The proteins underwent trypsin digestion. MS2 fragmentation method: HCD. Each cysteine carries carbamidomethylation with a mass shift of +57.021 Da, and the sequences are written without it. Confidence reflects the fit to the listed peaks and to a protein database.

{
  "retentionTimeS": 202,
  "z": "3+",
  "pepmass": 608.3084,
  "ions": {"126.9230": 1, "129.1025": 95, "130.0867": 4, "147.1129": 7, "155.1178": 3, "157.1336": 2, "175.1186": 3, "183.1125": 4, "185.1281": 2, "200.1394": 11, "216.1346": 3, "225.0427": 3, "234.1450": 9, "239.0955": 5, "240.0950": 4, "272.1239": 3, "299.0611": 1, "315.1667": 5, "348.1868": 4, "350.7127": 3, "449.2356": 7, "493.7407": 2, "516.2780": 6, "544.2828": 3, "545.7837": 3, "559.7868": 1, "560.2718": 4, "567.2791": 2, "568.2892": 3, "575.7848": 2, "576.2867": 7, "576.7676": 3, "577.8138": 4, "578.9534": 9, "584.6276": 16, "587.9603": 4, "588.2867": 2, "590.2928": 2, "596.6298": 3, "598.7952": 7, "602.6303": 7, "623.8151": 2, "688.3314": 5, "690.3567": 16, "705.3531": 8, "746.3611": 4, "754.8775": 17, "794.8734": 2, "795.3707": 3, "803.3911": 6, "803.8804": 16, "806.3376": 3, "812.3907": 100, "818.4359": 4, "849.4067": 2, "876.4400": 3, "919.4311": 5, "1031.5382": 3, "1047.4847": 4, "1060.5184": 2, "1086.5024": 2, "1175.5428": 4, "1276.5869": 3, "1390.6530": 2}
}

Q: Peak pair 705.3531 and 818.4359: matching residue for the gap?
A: The spacing comes out at 113.0828. That corresponds to leucine or isoleucine (L/I), residue mass 113.0841.

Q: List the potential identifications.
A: AKDEYRNQLQQTNSK
Estimated confidence: confident
Close rivals: none

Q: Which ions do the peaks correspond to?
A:
y1	147.1129
y2	234.1450
y3	348.1868
y4	449.2356
y6	705.3531
y7	818.4359
y11^2+	690.3567
y12^2+	754.8775
y13^2+	812.3907
y14^2+	876.4400
y14^3+	584.6276
b2	200.1394
b3	315.1667
b9^2+	559.7868
b10^2+	623.8151
y1-18	129.1025
y1-17	130.0867
y2-18	216.1346
y5-17	560.2718
y6-17	688.3314
y13-18^2+	803.3911
y13-17^2+	803.8804
b2-17	183.1125
precursor-17^3+	602.6303